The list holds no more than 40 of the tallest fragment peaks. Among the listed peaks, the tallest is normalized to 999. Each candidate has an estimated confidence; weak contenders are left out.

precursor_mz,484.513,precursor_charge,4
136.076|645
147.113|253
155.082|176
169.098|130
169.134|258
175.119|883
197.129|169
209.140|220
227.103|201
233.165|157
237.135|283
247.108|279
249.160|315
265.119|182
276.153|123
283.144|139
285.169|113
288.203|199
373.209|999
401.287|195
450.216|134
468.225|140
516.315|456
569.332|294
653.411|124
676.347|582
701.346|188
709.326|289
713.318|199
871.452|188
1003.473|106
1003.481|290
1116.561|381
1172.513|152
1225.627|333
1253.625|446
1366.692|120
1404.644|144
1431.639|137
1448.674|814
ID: HVLQVC[Carbamidomethyl]EHLHIPVPEK
Chance of being right: 0.99
Runners-up: n/a
Modified residues: carbamidomethylation on C6 | Elemental formula: C87H139N25O23S | Intensity explained: 33% | Measured neutral mass: 1934.023 Da | Stretches of unproven order: H1-V2, L3-H8, P12-V13
Annotated peaks: [(147.113, "y1"), (209.140, "a2"), (237.135, "b2"), (276.153, "y2"), (285.169, "y5²⁺"), (373.209, "y3"), (569.332, "y5"), (1003.481, "b8"), (1116.561, "b9"), (1225.627, "a10"), (1253.625, "b10")]

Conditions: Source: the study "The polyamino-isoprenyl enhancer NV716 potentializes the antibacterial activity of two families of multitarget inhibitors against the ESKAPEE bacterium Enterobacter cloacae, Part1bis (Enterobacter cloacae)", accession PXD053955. Species sampled: Enterobacter cloacae. The sample: strain: ATCC 23355; material: cell lysate; extract: streptavidin enrichment of click-labelled proteins. Cleaved with trypsin. The experiment used Q Exactive Plus as its mass spectrometer. Peaks come from MaxQuant's processed lists, in which most multiply charged fragments are given as 1+.